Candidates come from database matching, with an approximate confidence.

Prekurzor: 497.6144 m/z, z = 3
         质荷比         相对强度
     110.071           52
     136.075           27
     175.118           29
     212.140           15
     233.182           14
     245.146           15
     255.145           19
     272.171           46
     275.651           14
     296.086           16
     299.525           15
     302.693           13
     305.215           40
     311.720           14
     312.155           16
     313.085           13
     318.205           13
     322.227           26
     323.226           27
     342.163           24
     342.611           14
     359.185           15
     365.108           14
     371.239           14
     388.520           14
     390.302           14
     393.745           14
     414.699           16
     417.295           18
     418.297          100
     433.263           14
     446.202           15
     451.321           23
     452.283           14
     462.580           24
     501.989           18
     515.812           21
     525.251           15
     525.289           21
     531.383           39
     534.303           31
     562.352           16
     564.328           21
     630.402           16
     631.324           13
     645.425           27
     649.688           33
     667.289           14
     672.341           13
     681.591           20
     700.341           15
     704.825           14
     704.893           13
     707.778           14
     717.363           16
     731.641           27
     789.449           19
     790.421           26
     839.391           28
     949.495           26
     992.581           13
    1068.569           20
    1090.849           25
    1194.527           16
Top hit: (+304.21)-LLNENS(-18.01)YVPR (probable, 85%)
Chemical formula: C61[13C]7H108N16[15N]2O19; Precursor mass error: +0.0 ppm; Intensity explained: 34%; Species: Homo sapiens
Matched peaks: 136.08 [imm(Y)]; 175.12 [y1]; 255.15 [y2-NH3]; 272.17 [y2]; 305.22 [intact tag]; 359.19 [y6++]; 371.24 [y3]; 390.30 [a1]; 414.70 [y7-H2O++]; 418.30 [b1]; 446.20 [int(NS(-18.01)YV)]; 531.38 [b2]; 534.30 [y4]; 645.43 [b3]; 700.34 [y6-NH3]; 717.36 [y6]

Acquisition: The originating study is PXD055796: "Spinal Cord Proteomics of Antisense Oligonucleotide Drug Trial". Taxonomy: Homo sapiens. Experimental condition: run type: fraction series; material: spinal cord tissue; extract: high-pH reversed-phase peptide fraction; fraction: 87. Proteolytic enzyme: trypsin. The measurements used Orbitrap Astral as the mass spectrometer and HCD for fragmentation.